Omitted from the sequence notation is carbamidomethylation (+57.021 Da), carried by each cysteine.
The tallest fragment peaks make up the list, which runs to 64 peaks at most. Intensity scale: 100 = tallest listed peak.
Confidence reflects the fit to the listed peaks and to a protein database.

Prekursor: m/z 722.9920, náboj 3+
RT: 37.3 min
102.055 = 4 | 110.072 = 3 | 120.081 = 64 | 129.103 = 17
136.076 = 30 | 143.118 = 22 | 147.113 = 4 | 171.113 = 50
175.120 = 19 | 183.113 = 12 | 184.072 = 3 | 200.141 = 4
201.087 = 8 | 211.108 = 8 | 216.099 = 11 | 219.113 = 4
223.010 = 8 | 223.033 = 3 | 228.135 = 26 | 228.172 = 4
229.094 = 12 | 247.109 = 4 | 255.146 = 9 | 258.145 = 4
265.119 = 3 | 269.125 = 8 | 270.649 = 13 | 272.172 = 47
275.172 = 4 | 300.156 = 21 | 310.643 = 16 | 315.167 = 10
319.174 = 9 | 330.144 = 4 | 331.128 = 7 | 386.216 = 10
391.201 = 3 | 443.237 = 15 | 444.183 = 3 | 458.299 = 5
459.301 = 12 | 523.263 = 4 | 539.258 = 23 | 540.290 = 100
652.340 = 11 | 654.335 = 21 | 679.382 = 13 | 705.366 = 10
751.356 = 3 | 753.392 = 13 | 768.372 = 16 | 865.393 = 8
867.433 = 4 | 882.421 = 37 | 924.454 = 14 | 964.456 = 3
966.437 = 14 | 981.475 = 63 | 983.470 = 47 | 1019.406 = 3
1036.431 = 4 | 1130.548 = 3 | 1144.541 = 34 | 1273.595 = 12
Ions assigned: 175.120: y1 +R | 272.172: y2 +P | 386.216: y3 +N | 443.237: y4 +G | 540.290: y5 +P | 270.649: y5^2 | 654.335: y6 +N | 768.372: y7 +N | 882.421: y8 +N | 983.470: y9 +T | 228.135: b2 +LN | 315.167: b3 +S | 1036.431: b9 | 255.146: y2-17 | 523.263: y5-17 | 751.356: y7-17 | 865.393: y8-17 | 966.437: y9-17 | 211.108: b2-17 | 1019.406: b9-17 | 200.141: a2 | 216.099: int(SQ) | 229.094: int(NN) | 269.125: int(NPG) | 330.144: int(NSQ) | 331.128: int(SQD) | 444.183: int(TNNN) | 120.081: Imm-F | 136.076: Imm-Y
Peptide: LNSQDSYNNFTNNNPGNPR isolated at M+1
Confidence: fairly confident, 90%
Explained intensity: 57%; Bonds covered: 12 of 18; Species: Homo sapiens; Precursor neutral mass: 2165.954 Da (M+1 peak); Residues the ladder does not order: L1-N2, Q4-N9

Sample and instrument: Origin (species): Homo sapiens. Recorded for this sample: material: liver tissue; method: LC-MS/MS, Q Exactive HF. The peptides come from proteins digested with trypsin. Fragmentation | HCD.